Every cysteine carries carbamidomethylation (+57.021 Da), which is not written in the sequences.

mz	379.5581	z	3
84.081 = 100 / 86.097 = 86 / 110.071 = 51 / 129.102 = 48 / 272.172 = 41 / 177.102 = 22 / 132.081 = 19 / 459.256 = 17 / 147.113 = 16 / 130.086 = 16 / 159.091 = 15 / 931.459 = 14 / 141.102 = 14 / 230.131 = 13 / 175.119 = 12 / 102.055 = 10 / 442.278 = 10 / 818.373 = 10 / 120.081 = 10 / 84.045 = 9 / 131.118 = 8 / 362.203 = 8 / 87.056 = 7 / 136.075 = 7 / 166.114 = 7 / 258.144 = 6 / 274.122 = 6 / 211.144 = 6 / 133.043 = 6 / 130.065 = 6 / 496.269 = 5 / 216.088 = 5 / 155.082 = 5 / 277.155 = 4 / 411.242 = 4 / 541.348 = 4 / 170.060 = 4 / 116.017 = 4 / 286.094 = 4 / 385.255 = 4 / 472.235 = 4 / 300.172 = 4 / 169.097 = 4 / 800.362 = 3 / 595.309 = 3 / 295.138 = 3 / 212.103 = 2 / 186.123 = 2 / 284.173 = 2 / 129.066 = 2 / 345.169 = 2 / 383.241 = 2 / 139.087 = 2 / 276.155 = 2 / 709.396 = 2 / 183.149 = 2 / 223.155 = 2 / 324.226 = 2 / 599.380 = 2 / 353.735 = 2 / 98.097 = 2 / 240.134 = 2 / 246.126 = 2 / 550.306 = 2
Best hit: KWLLHPGGTK
Certainty: secure
Mass error: +2.0 ppm
Matched intensity: 55%
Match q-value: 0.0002
Source protein: Reelin (RELN, P78509)
Fragment ions: 84.081: imm. K-NH3 | 86.097: imm. L/I | 110.071: imm. H | 129.102: y1-H2O | 130.086: y1-NH3 | 147.113: y1 | 159.091: imm. W | 212.103: PGG internal | 230.131: y5++ | 362.203: y4 | 411.242: b3-NH3 | 459.256: y5 | 496.269: y9-NH3++ | 541.348: b4 | 709.396: y7

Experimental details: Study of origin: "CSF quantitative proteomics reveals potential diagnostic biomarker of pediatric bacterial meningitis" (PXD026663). The origin of the sample is Homo sapiens. Conditions of this sample: material: cerebrospinal fluid. Digest: trypsin. Recorded on Q Exactive. Where isotope peaks gave a fragment's charge, it was converted to its singly charged m/z.